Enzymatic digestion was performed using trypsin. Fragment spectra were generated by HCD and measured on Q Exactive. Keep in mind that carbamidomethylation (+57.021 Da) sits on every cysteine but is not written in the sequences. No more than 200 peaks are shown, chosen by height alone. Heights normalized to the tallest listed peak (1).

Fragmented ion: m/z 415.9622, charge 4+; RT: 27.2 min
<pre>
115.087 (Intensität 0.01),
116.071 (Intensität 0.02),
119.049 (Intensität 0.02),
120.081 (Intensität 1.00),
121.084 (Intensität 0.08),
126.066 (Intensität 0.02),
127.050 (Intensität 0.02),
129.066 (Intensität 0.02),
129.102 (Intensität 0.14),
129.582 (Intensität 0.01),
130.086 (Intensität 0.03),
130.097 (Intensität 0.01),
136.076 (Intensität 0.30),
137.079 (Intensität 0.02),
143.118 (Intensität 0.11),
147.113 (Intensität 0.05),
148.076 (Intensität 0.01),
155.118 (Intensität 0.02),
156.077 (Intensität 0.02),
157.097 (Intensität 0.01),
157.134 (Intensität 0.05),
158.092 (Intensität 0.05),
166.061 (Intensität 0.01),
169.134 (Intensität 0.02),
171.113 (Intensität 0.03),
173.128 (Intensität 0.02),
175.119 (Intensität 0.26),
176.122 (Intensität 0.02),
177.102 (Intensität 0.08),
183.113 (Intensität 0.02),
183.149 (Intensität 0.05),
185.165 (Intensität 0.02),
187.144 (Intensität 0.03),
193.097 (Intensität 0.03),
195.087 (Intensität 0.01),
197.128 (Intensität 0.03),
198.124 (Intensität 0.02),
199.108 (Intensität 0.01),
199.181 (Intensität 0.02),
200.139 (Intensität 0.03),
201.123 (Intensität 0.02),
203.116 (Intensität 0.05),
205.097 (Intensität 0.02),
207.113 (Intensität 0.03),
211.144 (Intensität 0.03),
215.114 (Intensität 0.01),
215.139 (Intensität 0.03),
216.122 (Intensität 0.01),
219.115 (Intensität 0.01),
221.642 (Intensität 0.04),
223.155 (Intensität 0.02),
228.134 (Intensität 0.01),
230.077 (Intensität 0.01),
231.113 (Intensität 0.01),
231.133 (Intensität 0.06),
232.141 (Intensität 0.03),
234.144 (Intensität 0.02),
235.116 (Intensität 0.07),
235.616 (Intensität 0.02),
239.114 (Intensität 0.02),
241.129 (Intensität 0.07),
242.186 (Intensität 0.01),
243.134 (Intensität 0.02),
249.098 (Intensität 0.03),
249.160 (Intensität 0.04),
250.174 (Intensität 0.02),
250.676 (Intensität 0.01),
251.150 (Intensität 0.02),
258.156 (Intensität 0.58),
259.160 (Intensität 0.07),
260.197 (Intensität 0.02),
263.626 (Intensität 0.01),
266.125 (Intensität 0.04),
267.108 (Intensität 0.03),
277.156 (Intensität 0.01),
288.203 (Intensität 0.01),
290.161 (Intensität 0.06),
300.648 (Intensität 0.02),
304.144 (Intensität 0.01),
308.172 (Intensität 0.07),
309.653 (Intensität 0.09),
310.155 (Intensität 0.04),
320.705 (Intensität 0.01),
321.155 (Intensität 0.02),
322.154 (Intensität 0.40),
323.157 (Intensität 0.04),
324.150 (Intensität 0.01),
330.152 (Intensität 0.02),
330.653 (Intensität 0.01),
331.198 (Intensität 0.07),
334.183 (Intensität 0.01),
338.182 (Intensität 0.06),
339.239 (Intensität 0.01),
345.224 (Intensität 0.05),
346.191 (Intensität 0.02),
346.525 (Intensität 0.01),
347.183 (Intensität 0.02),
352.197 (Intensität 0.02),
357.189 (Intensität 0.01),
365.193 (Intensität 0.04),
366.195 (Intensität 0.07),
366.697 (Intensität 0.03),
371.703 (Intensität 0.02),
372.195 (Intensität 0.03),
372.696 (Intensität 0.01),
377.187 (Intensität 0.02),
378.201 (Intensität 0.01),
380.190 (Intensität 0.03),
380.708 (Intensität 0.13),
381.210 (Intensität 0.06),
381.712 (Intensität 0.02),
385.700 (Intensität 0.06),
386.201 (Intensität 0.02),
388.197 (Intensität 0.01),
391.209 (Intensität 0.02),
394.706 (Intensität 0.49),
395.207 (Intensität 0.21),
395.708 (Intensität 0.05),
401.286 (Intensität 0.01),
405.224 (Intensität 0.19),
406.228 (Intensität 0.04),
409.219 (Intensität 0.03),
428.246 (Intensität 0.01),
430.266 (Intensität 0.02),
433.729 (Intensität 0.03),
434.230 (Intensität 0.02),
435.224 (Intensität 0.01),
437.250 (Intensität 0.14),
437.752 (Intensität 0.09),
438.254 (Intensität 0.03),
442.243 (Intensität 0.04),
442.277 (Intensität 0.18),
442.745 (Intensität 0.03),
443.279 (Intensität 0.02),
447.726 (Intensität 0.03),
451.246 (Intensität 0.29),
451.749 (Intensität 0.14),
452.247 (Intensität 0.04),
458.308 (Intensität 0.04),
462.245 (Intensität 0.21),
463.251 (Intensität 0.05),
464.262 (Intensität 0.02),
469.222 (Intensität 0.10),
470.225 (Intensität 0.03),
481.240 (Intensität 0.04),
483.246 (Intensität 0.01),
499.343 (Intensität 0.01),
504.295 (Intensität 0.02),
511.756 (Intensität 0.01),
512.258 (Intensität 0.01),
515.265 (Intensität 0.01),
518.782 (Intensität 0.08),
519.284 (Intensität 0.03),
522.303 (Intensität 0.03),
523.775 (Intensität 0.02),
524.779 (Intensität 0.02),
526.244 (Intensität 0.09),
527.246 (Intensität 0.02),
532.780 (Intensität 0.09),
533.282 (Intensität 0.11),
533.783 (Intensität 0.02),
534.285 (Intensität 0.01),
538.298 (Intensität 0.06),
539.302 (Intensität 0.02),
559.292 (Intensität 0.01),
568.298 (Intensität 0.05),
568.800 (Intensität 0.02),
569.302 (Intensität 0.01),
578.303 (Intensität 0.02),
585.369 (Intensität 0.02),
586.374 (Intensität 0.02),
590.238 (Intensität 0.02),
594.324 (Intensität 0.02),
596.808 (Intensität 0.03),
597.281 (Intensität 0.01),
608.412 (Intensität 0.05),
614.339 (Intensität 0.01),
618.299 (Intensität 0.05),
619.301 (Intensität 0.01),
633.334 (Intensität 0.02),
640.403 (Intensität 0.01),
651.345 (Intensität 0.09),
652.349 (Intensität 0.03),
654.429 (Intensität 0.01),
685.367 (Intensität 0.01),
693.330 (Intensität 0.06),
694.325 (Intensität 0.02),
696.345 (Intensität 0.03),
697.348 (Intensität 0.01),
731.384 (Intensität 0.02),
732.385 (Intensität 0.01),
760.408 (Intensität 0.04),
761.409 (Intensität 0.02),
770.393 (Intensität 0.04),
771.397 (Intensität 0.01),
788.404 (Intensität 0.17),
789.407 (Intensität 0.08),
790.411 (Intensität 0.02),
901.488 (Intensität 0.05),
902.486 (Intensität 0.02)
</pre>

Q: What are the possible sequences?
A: GIHTLEHLYAGFM[Oxidation]R (prob. 0.99)

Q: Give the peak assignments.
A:
* 120.081 = F immonium
* 121.084 = F immonium M+1
* 129.066 = int AG
* 136.076 = Y immonium
* 137.079 = Y immonium M+1
* 143.118 = a2+
* 158.092 = y1-NH3+
* 171.113 = b2+
* 175.119 = y1+
* 176.122 = y1+ M+1
* 177.102 = int GF-CO
* 187.144 = int TL-CO
* 197.128 = int TL-H2O
* 203.116 = y3-CH4SO++
* 205.097 = int GF
* 215.139 = int TL
* 223.155 = int IH-CO
* 235.116 = y3++
* 235.616 = y3++ M+1
* 239.114 = int HT
* 243.134 = int LE
* 249.098 = int EH-H2O
* 249.160 = int LY-CO
* 251.150 = int IH
* 258.156 = y2-CH4SO+
* 259.160 = y2-CH4SO+ M+1
* 263.626 = y4++
* 267.108 = int EH
* 277.156 = int LY
* 290.161 = b3-H2O+
* 304.144 = y2-H2O+
* 308.172 = b3+
* 322.154 = y2+
* 323.157 = y2+ M+1
* 352.197 = int IHT
* 380.190 = int LEH
* 385.700 = b7-H2O++
* 386.201 = b7-H2O++ M+1
* 391.209 = b4-H2O+
* 394.706 = b7++
* 395.207 = b7++ M+1
* 395.708 = b7++ M+2
* 405.224 = y3-CH4SO+
* 406.228 = y3-CH4SO+ M+1
* 409.219 = b4+
* 442.243 = b8-H2O++
* 442.745 = b8-H2O++ M+1
* 451.246 = b8++
* 451.749 = b8++ M+1
* 452.247 = b8++ M+2
* 462.245 = y4-CH4SO+
* 463.251 = y4-CH4SO+ M+1
* 469.222 = y3+
* 470.225 = y3+ M+1
* 481.240 = int HTLE
* 504.295 = b5-H2O+
* 522.303 = b5+
* 523.775 = b9-H2O++
* 526.244 = y4+
* 527.246 = y4+ M+1
* 532.780 = b9++
* 533.282 = y5-CH4SO+
* 534.285 = y5-CH4SO+ M+1
* 559.292 = b10-H2O++
* 568.298 = b10++
* 568.800 = b10++ M+1
* 569.302 = b10++ M+2
* 596.808 = b11++
* 597.281 = y5+
* 618.299 = y10-NH3++
* 633.334 = b6-H2O+
* 651.345 = b6+
* 652.349 = b6+ M+1
* 696.345 = y6-CH4SO+
* 697.348 = y6-CH4SO+ M+1
* 760.408 = a7+
* 761.409 = a7+ M+1
* 770.393 = b7-H2O+
* 771.397 = b7-H2O+ M+1
* 788.404 = b7+
* 789.407 = b7+ M+1
* 790.411 = b7+ M+2
* 901.488 = b8+
* 902.486 = b8+ M+1

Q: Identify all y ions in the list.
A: y1, y2, y3, y4 and y5.